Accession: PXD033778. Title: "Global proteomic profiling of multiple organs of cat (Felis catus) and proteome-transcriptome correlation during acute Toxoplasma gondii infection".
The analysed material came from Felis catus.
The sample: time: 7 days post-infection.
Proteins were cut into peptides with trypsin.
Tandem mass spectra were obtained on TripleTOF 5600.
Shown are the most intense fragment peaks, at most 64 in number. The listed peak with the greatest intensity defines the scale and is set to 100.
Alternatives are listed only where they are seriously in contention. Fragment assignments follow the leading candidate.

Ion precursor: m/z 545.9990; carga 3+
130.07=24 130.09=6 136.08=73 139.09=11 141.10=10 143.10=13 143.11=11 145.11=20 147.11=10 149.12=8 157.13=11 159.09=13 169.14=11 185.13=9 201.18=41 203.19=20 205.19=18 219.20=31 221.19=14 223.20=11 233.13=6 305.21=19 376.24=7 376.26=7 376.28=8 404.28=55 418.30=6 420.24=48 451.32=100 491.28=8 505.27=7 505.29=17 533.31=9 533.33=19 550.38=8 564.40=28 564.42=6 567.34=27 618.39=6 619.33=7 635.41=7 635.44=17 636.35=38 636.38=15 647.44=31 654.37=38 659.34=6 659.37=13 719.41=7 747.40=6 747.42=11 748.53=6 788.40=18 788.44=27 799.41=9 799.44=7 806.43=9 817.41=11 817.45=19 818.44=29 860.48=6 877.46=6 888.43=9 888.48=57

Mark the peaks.
  451.32 y1
  564.40 y2
  635.44 y3
  748.53 y4
  404.28 b1
  567.34 b2
  654.37 b3
  817.45 b4
  888.48 b5
  636.38 b3-H2O
  799.44 b4-H2O
  376.28 a1
  860.48 a5
  136.08 imm(Y)
  305.21 intact tag

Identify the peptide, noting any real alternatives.
#1 [iTRAQ8plex]-VYSYALALK[iTRAQ8plex], 99%